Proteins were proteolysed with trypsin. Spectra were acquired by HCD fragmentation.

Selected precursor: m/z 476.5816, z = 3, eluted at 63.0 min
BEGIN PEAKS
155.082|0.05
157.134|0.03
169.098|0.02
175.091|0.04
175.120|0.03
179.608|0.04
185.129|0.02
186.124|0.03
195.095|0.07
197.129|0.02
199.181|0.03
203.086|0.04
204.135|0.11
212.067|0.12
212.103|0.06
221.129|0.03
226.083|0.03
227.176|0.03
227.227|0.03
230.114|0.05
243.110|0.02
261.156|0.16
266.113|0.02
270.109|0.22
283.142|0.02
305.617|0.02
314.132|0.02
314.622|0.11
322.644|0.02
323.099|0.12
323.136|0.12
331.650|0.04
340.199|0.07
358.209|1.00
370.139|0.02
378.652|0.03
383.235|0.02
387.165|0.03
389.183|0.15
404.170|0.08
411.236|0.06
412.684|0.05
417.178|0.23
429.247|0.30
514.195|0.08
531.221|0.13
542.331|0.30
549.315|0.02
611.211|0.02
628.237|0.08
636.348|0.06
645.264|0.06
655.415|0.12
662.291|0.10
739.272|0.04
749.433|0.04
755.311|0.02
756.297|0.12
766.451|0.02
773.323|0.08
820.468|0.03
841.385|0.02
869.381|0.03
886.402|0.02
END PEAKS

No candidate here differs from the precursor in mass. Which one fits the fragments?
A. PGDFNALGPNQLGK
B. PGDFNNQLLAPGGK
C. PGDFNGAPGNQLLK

Answer: B
b and y ions with a match: 5 for A, 14 for B and 4 for C.

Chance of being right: 99%
Fragment matches:
b2	155.082
int. LA-CO	157.134
int. AP	169.098
y4++	179.608
int. LA	185.129
y2-H2O	186.124
int. LL-CO	199.181
y2	204.135
int. PGG	212.103
int. LL	227.176
int. NQ	243.110
y3	261.156
b3	270.109
int. APGG	283.142
y4-H2O	340.199
y4	358.209
a4	389.183
b4	417.178
y5	429.247
b5-NH3	514.195
b5	531.221
y6	542.331
b6-NH3	628.237
b6	645.264
y7	655.415
b7-H2O	755.311
b7-NH3	756.297
y8-NH3	766.451
b7	773.323
b8-NH3	869.381
b8	886.402